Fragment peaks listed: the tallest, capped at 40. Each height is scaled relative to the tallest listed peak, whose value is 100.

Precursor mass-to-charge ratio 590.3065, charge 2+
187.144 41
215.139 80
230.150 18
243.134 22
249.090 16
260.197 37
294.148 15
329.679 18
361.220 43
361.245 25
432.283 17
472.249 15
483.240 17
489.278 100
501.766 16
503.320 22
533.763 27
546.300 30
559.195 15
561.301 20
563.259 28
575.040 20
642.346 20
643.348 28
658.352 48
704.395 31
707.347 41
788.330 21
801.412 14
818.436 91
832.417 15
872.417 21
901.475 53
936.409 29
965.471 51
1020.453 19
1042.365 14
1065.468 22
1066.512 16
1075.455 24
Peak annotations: 260.197: y2 +LK, 361.245: y3 +T, 432.283: y4 +A, 503.320: y5 +A, 704.395: y7 +NS, 818.436: y8 +N, 965.471: y9 +M[+15.9949], 483.240: y9 2+, 1066.512: y10 +T, 533.763: y10 2+, 215.139: b2 +LT, 801.412: y8-NH3, 901.475: y9-CH4SO, 501.766: y10-CH4SO 2+, 187.144: a2
First choice: LTM[+15.9949]NNSAATLK (99%)
Modified residues: oxidation on M3; Formula: C48H86N14O18S; Species: Chlorobaculum tepidum; Precursor neutral mass: 1178.598 Da; Order taken from the database: N5-S6, L10-K11

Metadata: Sample organism: Chlorobaculum tepidum TLS. Experimental condition: material: whole cell lysate; time: 40 hours post incubation. enzyme=trypsin. Fragmentation | HCD.